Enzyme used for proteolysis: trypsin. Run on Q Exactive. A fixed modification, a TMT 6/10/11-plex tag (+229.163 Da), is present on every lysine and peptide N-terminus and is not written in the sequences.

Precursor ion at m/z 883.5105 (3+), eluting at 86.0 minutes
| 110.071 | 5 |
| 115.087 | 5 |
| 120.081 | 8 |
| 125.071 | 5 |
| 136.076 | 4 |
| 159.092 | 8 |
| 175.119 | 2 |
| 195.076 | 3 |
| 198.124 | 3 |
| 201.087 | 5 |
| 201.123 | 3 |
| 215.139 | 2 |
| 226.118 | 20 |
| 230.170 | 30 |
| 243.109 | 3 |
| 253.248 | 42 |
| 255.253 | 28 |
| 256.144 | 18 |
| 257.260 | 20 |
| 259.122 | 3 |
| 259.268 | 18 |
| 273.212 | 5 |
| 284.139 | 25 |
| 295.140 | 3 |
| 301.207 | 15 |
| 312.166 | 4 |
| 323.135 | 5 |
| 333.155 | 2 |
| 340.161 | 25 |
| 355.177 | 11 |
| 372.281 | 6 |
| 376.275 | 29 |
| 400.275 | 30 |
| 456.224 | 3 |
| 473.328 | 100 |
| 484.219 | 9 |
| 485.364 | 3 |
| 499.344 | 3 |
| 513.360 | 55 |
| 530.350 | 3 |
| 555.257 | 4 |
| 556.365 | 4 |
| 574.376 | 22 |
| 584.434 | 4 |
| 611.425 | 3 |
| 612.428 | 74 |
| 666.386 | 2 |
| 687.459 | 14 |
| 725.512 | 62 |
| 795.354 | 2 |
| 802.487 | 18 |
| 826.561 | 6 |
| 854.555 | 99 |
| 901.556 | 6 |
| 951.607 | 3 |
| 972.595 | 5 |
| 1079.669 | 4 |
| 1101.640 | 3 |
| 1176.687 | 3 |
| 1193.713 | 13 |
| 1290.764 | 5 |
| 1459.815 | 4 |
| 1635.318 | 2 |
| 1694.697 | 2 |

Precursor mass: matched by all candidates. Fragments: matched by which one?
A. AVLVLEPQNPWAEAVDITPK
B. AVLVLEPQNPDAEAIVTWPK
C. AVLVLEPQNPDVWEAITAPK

Option A. Count of matched b and y ions: 18 for A, 13 for B and 12 for C.

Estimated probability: 99%
Assignments:
| m/z | ion |
|---|---|
| 159.092 | W immonium |
| 198.124 | int(PQ-CO) |
| 201.087 | int(AE) |
| 215.139 | int(IT) |
| 226.118 | int(PQ) |
| 230.170 | tag ion |
| 243.109 | int(QN) |
| 256.144 | int(PW-CO) |
| 273.212 | a1 |
| 284.139 | int(PW) |
| 301.207 | b1 |
| 340.161 | int(PQN) |
| 355.177 | int(PWA) |
| 372.281 | a2 |
| 376.275 | y1 |
| 400.275 | b2 |
| 473.328 | y2 |
| 484.219 | int(PWAE) |
| 485.364 | a3 |
| 513.360 | b3 |
| 555.257 | int(PWAEA) |
| 556.365 | y3-H2O |
| 574.376 | y3 |
| 584.434 | a4 |
| 612.428 | b4 |
| 687.459 | y4 |
| 725.512 | b5 |
| 802.487 | y5 |
| 826.561 | a6 |
| 854.555 | b6 |
| 901.556 | y6 |
| 951.607 | b7 |
| 972.595 | y7 |
| 1079.669 | b8 |
| 1101.640 | y8 |
| 1176.687 | b9-NH3 |
| 1193.713 | b9 |
| 1290.764 | b10 |
| 1459.815 | b11-NH3 |